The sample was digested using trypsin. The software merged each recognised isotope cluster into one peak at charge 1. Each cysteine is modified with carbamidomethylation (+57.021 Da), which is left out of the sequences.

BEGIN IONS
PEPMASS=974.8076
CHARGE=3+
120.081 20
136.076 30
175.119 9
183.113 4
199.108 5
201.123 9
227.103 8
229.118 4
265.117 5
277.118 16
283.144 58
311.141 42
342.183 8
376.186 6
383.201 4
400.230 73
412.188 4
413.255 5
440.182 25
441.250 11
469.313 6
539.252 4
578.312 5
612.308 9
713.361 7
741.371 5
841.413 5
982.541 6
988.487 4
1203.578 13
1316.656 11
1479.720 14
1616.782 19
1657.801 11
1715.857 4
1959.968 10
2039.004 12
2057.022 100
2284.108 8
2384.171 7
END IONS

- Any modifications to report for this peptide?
  No modification to report.

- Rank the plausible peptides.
  YFEVTPEPPFVHYINTFQTPDPQR (0.99)

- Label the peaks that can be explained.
  Imm-F at 120.081, Imm-Y at 136.076, y1 at 175.119, int(VT-H2O) at 183.113, int(TP) at 199.108, int(VT) at 201.123, int(PE) at 227.103, int(EV) at 229.118, int(FE) at 277.118, a2 at 283.144, b2 at 311.141, int(PPF) at 342.183, int(FEV) at 376.186, y3-NH3 at 383.201, y3 at 400.230, a3 at 412.188, b3 at 440.182, int(PPFV) at 441.250, b4 at 539.252, int(PPFVH) at 578.312, y5 at 612.308, y6 at 713.361, int(PPFVHY) at 741.371, y7 at 841.413, y8 at 988.487, y10 at 1203.578, y11 at 1316.656, y12 at 1479.720, y13 at 1616.782, y14 at 1715.857, y16 at 1959.968, y17-H2O at 2039.004, y17 at 2057.022, y20 at 2384.171

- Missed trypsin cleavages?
  None present.

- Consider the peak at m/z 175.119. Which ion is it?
  The m/z 175.119 peak is y1, meaning the last residue (R), charge 1+.

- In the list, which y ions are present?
  y1, y3, y5, y6, y7, y8, y10, y11, y12, y13, y14, y16, y17 and y20.

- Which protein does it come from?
  Coronin (LOC118275221, A0A9R0EXD6, Spodoptera frugiperda), residues 350 to 373; number of other genes with the same peptide: 3.